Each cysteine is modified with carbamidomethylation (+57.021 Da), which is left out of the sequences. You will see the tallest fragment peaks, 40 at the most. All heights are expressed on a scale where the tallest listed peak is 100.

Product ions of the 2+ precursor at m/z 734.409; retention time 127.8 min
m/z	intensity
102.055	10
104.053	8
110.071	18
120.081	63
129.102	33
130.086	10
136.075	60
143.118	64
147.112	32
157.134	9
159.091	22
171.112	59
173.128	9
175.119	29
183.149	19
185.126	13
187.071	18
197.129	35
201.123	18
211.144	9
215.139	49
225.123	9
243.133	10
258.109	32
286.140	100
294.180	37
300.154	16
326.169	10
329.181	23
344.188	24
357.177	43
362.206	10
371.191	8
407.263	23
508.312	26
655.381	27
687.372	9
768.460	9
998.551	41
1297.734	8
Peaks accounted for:
147.112: y1 +K
294.180: y2 +F
407.263: y3 +L
508.312: y4 +T
655.381: y5 +F
768.460: y6 +I
998.551: y8 +TE
171.112: b2 +VA
286.140: b3 +D
357.177: b4 +A
129.102: y1-H2O
130.086: y1-NH3
143.118: a2
329.181: a4
157.134: internal-AI-CO
185.126: internal-AI
187.071: internal-AD
197.129: internal-IT-H2O
215.139: internal-IT
225.123: internal-EI-H2O
243.133: internal-EI
258.109: internal-ADA
300.154: internal-DAI
362.206: internal-IFT
371.191: internal-ADAI
102.055: E immonium
120.081: F immonium
Peptide call: VADAITEIFTLFK [high]
Modifications: none
Chemical formula: C70H110N14O20
Monoisotopic mass: 1466.8021 Da
Share of listed intensity explained: 77%
Cleavages seen: 10 of 12

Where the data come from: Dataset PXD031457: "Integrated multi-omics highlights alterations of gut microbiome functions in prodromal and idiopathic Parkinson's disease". Sample details: organism: human gut metagenome; material: feces. The peptides result from digestion with trypsin. Tandem mass spectra were obtained on Q Exactive HF.